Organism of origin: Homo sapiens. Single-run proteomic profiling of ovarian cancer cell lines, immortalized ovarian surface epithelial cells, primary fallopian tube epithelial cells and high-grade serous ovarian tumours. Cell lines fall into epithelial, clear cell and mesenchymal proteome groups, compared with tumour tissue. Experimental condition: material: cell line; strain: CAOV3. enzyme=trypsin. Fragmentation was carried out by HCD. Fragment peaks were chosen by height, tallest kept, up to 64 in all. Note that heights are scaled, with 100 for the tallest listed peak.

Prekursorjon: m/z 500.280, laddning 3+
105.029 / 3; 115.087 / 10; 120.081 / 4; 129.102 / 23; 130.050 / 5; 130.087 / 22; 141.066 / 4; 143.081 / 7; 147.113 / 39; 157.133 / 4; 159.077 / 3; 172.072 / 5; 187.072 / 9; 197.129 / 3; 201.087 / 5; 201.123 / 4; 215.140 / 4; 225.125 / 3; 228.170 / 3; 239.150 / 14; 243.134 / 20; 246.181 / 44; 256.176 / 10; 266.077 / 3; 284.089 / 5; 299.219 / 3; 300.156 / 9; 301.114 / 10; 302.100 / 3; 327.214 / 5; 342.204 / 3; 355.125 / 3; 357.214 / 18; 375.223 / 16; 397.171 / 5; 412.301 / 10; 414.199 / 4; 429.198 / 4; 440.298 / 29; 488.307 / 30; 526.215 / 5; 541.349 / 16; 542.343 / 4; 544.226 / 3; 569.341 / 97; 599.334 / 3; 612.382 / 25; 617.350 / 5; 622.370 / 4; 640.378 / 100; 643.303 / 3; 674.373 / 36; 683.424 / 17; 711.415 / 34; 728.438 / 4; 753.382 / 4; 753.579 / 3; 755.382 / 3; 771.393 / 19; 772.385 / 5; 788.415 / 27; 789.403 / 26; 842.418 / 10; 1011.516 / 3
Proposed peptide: VRALEAANGELEVK, 99%
Elemental formula: C64H111N19O22
Calculated mass: 1497.8151 Da
Intensity explained: 88%
Backbone bonds with an ion: 12 of 13
From protein: Keratin, type I cytoskeletal 19 (KRT19, P08727)
Protein's organism: Homo sapiens
Residues whose order the peaks leave open: V1-R2
Explained peaks:
mz,ion
147.113,y1
246.181,y2
375.223,y3
488.307,y4
617.350,y5
674.373,y6
788.415,y7
256.176,b2
327.214,b3
440.298,b4
569.341,b5
640.378,b6
711.415,b7
1011.516,b10
129.102,y1-H2O
130.087,y1-NH3
228.170,y2-H2O
357.214,y3-H2O
599.334,y5-H2O
771.393,y7-NH3
842.418,y8-NH3
239.150,b2-NH3
120.081,b2-NH3++
622.370,b6-H2O
299.219,a3
412.301,a4
541.349,a5
612.382,a6
683.424,a7
115.087,internal AA-CO
143.081,internal AA
159.077,internal GE-CO
172.072,internal NG
187.072,internal GE
201.087,internal EA
215.140,internal LE-CO
225.125,internal LE-H2O
243.134,internal LE
300.156,internal GEL
301.114,internal NGE
342.204,internal LEV
414.199,internal NGEL
429.198,internal GELE